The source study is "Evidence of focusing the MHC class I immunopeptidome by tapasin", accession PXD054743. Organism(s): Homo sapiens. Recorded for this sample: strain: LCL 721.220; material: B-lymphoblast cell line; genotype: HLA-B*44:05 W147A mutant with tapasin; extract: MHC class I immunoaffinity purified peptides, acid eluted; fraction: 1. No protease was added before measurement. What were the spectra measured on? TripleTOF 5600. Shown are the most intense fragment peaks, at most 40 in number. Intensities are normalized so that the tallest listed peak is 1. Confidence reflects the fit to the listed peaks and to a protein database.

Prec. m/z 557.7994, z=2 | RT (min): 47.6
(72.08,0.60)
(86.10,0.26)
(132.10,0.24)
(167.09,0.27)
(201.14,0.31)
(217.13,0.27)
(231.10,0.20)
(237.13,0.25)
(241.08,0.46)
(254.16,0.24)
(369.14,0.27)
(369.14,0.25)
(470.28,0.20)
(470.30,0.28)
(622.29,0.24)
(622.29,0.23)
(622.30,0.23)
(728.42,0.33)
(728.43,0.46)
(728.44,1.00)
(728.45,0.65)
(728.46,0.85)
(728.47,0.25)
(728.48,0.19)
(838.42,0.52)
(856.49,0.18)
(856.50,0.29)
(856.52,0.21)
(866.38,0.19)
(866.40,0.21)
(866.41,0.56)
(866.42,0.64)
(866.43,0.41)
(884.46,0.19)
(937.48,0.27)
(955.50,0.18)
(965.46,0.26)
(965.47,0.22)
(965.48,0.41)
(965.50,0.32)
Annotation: y1 = 132.10; y6 = 728.44; y7 = 856.50; b2-H2O = 241.08; b3-H2O = 369.14; b5-H2O = 622.29; b7-H2O = 866.42; b8-H2O = 965.48; a2 = 231.10
Putative peptide: EEQPRPFVL (high)
Modifications: none
Error: +2.1 ppm
Explained intensity: 28%
Bonds covered: 3 of 8
Observed mass: 1113.584 Da
Stretches of unproven order: P4-V8